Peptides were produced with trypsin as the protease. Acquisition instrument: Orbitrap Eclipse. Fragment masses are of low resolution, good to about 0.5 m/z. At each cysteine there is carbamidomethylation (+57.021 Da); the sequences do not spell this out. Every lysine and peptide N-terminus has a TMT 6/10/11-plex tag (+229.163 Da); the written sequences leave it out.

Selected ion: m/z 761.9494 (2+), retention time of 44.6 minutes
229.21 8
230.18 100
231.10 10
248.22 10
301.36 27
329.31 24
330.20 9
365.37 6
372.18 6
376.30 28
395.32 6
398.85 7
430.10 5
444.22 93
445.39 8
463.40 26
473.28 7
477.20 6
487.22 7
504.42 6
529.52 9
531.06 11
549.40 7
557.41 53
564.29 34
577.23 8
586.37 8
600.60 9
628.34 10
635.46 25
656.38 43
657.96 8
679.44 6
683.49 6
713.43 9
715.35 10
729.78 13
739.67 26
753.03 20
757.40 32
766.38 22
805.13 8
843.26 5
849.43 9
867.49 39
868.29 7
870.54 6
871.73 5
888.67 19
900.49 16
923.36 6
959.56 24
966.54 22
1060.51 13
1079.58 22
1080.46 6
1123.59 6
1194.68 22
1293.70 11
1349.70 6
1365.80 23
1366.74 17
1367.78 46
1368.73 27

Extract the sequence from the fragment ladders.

For the precursor at m/z 761.9494 in charge state 2+, the neutral mass is 1521.884 Da.

y series, reading in from the C-terminus, initial value water plus a proton (19.018):
y1 376.30: +357.28 = K(+229.16)
y2 463.40: +87.10 = S
y3 564.29: +100.89 = T
y4 635.46: +71.17 = A
y5 766.38: +130.92 = M
y6 867.49: +101.11 = T
y7 966.54: +99.05 = V
y8 1079.58: +113.04 = L/I
y9 1194.68: +115.10 = D
Remaining mass between the last y ion and MH+: 328.21 = V with the terminal +229.16

Here is the b series, read from the N-terminus and starting from a proton (1.007):
b1 329.31: +328.30 = V with the terminal +229.16
b2 444.22: +114.91 = D
b3 557.41: +113.19 = L/I
b4 656.38: +98.97 = V
b5 757.40: +101.02 = T
b6 888.67: +131.27 = M
b7 959.56: +70.89 = A
b8 1060.51: +100.95 = T
From the end of the b ladder to the whole peptide (MH+, less water): 444.37 = possibly K(+229.16) + S (order not shown)

This spectrum was matched to VDLVTMATSK, which has a computed mass of 1521.884 Da. These steps cannot tell L from I.

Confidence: 99%
Matched peaks: a1+ (301.36); b1+ (329.31); y1+ (376.30); b2+ (444.22); b2+ iso1 (445.39); y2+ (463.40); a3+ (529.52); b3+ (557.41); y3+ (564.29); a4+ (628.34); y4+ (635.46); b4+ (656.38); precursor-H2O++ (753.03); b5+ (757.40); y5+ (766.38); y6-H2O+ (849.43); y6+ (867.49); b6-H2O+ (870.54); b6+ (888.67); b7+ (959.56); y7+ (966.54); b8+ (1060.51); y8+ (1079.58); y8+ iso1 (1080.46); y9+ (1194.68)